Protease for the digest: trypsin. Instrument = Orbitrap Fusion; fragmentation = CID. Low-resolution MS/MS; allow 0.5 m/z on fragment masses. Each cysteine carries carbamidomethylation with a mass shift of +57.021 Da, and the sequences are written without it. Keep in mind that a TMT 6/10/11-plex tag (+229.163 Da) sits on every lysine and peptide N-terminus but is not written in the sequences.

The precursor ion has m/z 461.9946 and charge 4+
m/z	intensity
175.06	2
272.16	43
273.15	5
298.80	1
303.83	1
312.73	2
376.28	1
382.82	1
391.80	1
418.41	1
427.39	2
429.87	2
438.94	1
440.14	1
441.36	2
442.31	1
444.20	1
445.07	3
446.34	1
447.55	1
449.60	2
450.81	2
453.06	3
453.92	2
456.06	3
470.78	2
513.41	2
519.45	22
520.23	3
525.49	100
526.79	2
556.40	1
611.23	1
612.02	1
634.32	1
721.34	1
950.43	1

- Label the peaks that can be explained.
  525.49 [b14 3+]; 272.16 [y2]; 519.45 [b14-H2O 3+]; 453.06 [y8 2+]; 427.39 [b7 2+]; 312.73 [b4 2+]

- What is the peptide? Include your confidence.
  * GHSLGTASGNPHLDPR (0.99)

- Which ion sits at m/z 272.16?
  At m/z 272.16 the ion is y2, which denotes the last 2 residues (PR), charge 1+.

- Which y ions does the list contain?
  y2 and y8.